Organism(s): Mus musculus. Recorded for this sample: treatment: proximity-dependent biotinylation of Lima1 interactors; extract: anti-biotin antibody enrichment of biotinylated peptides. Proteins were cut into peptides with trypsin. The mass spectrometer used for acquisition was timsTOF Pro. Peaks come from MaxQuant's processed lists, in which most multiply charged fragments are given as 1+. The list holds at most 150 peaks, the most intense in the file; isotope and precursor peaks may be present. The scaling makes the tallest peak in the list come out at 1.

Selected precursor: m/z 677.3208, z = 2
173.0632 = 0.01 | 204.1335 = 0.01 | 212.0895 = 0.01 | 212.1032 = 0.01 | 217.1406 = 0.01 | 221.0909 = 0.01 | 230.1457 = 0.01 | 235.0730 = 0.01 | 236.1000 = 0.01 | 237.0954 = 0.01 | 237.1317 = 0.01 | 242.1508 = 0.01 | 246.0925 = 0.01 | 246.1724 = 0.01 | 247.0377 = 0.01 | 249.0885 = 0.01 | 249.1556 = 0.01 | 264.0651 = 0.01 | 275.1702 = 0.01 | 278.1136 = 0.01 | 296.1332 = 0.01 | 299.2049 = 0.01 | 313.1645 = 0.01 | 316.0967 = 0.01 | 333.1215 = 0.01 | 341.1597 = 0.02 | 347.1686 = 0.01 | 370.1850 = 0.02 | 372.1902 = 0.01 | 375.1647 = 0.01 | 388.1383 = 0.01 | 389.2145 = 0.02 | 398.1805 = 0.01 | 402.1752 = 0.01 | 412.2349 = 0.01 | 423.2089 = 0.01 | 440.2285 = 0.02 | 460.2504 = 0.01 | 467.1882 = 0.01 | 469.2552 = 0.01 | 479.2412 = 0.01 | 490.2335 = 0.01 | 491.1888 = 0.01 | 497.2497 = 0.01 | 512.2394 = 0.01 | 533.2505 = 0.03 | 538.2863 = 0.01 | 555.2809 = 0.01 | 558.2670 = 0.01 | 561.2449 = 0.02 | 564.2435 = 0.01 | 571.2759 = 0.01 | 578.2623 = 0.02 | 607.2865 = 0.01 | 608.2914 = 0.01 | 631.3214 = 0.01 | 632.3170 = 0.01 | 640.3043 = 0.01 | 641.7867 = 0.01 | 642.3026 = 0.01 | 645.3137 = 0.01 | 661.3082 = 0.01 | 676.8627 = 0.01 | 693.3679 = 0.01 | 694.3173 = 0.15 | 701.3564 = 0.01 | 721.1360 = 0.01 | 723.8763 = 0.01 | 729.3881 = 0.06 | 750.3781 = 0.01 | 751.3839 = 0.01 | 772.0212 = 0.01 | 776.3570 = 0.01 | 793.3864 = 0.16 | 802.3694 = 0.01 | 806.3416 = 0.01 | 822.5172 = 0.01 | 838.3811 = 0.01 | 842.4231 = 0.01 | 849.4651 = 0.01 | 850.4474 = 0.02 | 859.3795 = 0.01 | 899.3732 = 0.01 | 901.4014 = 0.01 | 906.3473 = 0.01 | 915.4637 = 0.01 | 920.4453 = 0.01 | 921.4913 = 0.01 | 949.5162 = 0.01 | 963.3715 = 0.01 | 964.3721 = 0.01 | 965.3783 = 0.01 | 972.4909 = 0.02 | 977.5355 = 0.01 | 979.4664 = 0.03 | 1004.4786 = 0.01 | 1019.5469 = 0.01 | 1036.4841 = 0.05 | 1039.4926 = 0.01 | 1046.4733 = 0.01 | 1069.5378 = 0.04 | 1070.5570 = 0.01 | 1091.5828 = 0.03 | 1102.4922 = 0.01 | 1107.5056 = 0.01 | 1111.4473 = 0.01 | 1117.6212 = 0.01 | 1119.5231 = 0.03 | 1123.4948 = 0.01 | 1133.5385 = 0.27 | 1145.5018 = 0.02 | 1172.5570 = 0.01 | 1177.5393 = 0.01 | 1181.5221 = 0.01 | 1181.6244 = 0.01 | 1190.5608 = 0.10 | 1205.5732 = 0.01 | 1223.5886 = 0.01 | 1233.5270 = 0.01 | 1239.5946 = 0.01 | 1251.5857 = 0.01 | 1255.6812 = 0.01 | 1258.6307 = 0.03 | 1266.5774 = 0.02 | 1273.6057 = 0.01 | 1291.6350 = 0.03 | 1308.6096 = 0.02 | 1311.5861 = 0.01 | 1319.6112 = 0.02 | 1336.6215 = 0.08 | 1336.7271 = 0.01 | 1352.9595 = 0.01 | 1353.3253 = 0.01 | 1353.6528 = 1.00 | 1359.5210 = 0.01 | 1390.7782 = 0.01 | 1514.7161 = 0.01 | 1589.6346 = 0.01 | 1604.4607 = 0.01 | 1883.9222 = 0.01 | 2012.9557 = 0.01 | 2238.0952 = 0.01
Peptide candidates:
1. YGPGWVSM[Oxidation]ANAGK (confidence 0.90)
Mods: oxidation on M8; Formula: C60H88N16O18S; Theoretical neutral mass: 1352.6183 Da; Mass error: +6.4 ppm; Bonds covered: 11 of 12; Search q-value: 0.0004; Termini: one end was not made by the enzyme
Ions assigned: 204.1335: y2 | 275.1702: y3 | 389.2145: y4 | 460.2504: y5 | 607.2865: y6 | 694.3173: y7 | 793.3864: y8 | 979.4664: y9 | 490.2335: y9^2+ | 1036.4841: y10 | 1133.5385: y11 | 1190.5608: y12 | 221.0909: b2 | 375.1647: b4 | 561.2449: b5 | 372.1902: y4-NH3 | 729.3881: y8-CH4SO | 776.3570: y8-NH3 | 915.4637: y9-CH4SO | 972.4909: y10-CH4SO | 1069.5378: y11-CH4SO | 558.2670: y11-H2O^2+ | 1172.5570: y12-H2O | 642.3026: b6-H2O | 347.1686: a4 | 533.2505: a5 | 645.3137: parent-CH4SO^2+ | 212.1032: int. GPG | 333.1215: int. M[Oxidation]AN | 341.1597: int. PGW | 398.1805: int. GPGW | 440.2285: int. PGWV